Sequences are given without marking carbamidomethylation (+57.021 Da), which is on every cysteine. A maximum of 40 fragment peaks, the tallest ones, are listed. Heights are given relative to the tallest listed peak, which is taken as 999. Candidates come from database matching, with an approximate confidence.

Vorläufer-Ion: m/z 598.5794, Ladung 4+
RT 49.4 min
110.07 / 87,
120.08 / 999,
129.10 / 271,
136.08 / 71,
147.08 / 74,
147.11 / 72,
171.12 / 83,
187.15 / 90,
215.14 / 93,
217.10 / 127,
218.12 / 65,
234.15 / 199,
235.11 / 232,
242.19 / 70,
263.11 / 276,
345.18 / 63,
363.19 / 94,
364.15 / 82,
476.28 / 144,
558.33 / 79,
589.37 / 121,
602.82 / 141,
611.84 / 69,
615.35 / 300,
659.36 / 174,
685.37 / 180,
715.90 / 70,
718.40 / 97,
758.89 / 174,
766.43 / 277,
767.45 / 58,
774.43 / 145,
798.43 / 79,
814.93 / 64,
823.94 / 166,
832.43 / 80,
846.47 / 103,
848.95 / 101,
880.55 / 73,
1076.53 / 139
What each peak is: 147.11: y1 +K; 558.33: y6; 615.35: y7 +G; 611.84: b12 2+; 685.37: b13 2+ +F; 758.89: b14 2+ +M[Oxidation]; 832.43: b15 2+ +F; 129.10: y1-H2O; 120.08: Imm-F
Candidates:
1. SGLKDPNRPIGSFM[Oxidation]FLGPTGVGK - probable, 90%
Modifications: oxidation on M14 | Explained intensity: 38% | Backbone bonds with an ion: 7 of 22 | Observed mass: 2390.288 Da | Order not shown by the fragments: S1-S12, P18-G22

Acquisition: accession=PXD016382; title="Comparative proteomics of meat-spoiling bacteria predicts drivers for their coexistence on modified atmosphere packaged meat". Proteins were digested with trypsin. MS instrument: Q Exactive HF-X | fragmentation: HCD.